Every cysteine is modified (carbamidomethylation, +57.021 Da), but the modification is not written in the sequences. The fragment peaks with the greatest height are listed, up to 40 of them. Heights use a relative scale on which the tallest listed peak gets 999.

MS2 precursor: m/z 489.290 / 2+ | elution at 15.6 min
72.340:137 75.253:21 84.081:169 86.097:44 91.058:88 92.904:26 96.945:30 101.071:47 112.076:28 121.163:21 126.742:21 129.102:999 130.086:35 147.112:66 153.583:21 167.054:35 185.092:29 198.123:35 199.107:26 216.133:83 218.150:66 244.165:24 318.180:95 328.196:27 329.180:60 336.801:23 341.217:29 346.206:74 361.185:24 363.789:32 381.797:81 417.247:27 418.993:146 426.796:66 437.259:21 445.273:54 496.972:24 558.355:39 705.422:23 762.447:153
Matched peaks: y1 (147.112) | y2 (218.150) | y3 (346.206) | y4 (445.273) | y5 (558.355) | y6 (705.422) | y7 (762.447) | b2 (216.133) | y1-H2O (129.102) | y1-NH3 (130.086) | y3-H2O (328.196) | y3-NH3 (329.180) | y8-NH3^2 (437.259) | b2-H2O (198.123) | b2-NH3 (199.107) | int. GFL (318.180) | int. LVQ (341.217) | int. GFLV (417.247) | imm. K-NH3 (84.081) | imm. L/I (86.097) | imm. Q (101.071)
Peptide call: SKGFLVQAK
How sure: secure
Cleavages seen: 7 of 8 | Protein match: IPT/TIG domain-containing protein (NITMOv2_1097, A0A0K2G998) | Residues: 149-157 | Protein's organism: Nitrospira moscoviensis | Measured neutral mass: 976.565 Da | Stretches of unproven order: S1-K2

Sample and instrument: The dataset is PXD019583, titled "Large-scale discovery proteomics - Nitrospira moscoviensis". organism=Nitrospira moscoviensis. Sample details: run type: fraction series; strain: M-1; genome: NZ_CP011801.1; material: cells; medium: NOB mineral salts medium with nitrite; setting: membrane bioreactor, steady state; extract: soluble protein fraction, high pH reversed-phase fractionated; fraction: high pH fraction 5. Digestion of the proteins employed trypsin. Acquisition instrument: Q Exactive.